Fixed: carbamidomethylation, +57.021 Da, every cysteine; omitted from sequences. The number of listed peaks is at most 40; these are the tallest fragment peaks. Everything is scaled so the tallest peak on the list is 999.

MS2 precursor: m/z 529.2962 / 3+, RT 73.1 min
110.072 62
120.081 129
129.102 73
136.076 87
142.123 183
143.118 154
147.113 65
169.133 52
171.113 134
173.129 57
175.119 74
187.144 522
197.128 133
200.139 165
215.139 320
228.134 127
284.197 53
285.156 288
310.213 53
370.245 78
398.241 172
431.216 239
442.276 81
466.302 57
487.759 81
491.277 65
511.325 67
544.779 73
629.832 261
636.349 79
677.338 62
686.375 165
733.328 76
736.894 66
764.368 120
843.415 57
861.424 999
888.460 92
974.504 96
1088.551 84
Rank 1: ITIGLNLPSGEMGRK
Match confidence: confident
Competing matches: -
Molecular formula: C68H120N20O21S
Calculated mass: 1584.8658 Da
Error: +0.6 ppm
Explained intensity: 80%
Backbone bonds with an ion: 10 of 14
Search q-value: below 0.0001
Source protein: Aspartate carbamoyltransferase regulatory chain (pyrI, P0A7F5)
Residues: 42-56
Organism: Escherichia coli
Neutral mass: 1584.867 Da
Ion assignments:
129.10	y1-H2O
143.12	internal IG-CO
147.11	y1
171.11	internal IG
187.14	a2
197.13	b2-H2O
200.14	internal LN-CO
215.14	b2
228.13	internal LN
284.20	internal IGL
285.16	internal GLN
310.21	b3-H2O
398.24	internal IGLN
431.22	y8 2+
487.76	y9 2+
491.28	y4
544.78	y10 2+
629.83	y12 2+
677.34	y6
686.38	y13 2+
736.89	y14 2+
764.37	y7
843.42	y8-H2O
861.42	y8
974.50	y9
1088.55	y10

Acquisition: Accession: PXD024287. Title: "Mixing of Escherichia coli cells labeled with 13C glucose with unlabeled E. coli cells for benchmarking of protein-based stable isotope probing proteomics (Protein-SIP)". Derived from Escherichia coli. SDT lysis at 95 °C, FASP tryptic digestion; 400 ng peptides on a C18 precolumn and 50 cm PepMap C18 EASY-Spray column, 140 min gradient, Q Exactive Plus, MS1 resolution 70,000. Experimental condition: strain: K-12; material: cell pellet; medium: M9 minimal medium with glucose. The digest was prepared with trypsin. Acquired on Q Exactive Plus with HCD.